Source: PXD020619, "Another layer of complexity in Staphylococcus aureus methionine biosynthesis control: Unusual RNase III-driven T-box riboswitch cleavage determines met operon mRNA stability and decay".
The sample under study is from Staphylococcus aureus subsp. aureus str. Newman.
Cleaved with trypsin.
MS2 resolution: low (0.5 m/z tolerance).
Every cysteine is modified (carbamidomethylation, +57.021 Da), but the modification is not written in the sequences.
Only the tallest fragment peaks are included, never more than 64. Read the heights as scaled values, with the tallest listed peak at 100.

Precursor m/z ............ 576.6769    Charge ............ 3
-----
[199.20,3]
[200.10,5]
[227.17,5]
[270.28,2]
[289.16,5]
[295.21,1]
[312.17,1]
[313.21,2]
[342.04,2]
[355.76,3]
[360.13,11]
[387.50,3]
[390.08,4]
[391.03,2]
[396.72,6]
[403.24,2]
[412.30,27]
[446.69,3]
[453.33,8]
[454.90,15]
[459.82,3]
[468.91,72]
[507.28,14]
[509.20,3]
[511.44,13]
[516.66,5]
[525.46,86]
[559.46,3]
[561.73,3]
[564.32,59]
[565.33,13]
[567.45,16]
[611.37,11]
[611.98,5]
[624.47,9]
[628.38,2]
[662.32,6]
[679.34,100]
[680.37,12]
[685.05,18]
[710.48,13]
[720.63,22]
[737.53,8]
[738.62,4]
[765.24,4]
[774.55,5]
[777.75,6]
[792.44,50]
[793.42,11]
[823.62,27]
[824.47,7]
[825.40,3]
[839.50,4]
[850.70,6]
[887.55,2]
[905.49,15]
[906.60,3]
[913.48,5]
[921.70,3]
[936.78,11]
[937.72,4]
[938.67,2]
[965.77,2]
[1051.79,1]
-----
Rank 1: AKKPTALIILDGFANR - 99%
Chemical formula: C79H134N22O21
Cleavages seen: 9 of 15
Species: Staphylococcus aureus
Residues the ladder does not order: A1-K2, K3-L7, N15-R16
Labelled peaks: 200.10 = b2, 289.16 = y2, 355.76 = b7++, 360.13 = y3, 396.72 = y7++, 412.30 = b8++, 453.33 = y8++, 459.82 = b9-H2O++, 468.91 = b9++, 507.28 = y4, 525.46 = b10++, 564.32 = y5, 565.33 = y5 13C, 611.37 = b12++, 662.32 = y6-NH3, 679.34 = y6, 680.37 = y6 13C, 685.05 = b13++, 710.48 = b7, 720.63 = b14++, 792.44 = y7, 793.42 = y7 13C, 823.62 = b8, 824.47 = b8 13C, 905.49 = y8, 906.60 = y8 13C, 936.78 = b9, 937.72 = b9 13C